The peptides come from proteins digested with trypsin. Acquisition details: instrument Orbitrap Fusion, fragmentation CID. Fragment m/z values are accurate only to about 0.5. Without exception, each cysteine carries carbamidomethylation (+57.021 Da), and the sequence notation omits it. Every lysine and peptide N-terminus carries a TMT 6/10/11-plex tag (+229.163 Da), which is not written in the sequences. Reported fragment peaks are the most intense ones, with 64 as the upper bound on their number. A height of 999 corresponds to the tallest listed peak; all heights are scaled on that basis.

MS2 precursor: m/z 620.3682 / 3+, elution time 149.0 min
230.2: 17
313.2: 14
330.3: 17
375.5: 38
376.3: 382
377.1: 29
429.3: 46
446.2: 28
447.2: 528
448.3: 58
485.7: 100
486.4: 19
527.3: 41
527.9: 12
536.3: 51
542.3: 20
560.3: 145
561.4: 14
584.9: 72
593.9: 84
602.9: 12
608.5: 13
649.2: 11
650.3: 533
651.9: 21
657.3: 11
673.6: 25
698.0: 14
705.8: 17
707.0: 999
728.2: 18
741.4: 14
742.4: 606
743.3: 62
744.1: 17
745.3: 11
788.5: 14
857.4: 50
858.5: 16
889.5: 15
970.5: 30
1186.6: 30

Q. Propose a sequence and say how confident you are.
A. AQDLAEITDLLAK (confidence 0.99)

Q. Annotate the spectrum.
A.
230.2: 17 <?>
313.2: 14 <?>
330.3: 17 <?>
375.5: 38 <?>
376.3: 382 <y1>
377.1: 29 <y1 M+1>
429.3: 46 <?>
446.2: 28 <?>
447.2: 528 <y2>
448.3: 58 <y2 M+1>
485.7: 100 <b7++>
486.4: 19 <?>
527.3: 41 <?>
527.9: 12 <?>
536.3: 51 <b8++>
542.3: 20 <?>
560.3: 145 <y3>
561.4: 14 <y3 M+1>
584.9: 72 <b9-H2O++>
593.9: 84 <b9++>
602.9: 12 <?>
608.5: 13 <?>
649.2: 11 <?>
650.3: 533 <b10++>
651.9: 21 <?>
657.3: 11 <b4>
673.6: 25 <y4>
698.0: 14 <?>
705.8: 17 <?>
707.0: 999 <b11++>
728.2: 18 <?>
741.4: 14 <?>
742.4: 606 <b12++>
743.3: 62 <?>
744.1: 17 <?>
745.3: 11 <?>
788.5: 14 <?>
857.4: 50 <b6>
858.5: 16 <b6 M+1>
889.5: 15 <y6>
970.5: 30 <b7>
1186.6: 30 <b9>

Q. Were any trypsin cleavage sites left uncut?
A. No site was missed.

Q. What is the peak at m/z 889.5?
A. m/z 889.5 is assigned as y6, that is, the last 6 residues (TDLLAK), charge 1+.

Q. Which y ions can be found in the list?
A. y1, y2, y3, y4 and y6.

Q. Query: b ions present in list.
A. b4, b6, b7, b8, b9, b10, b11 and b12.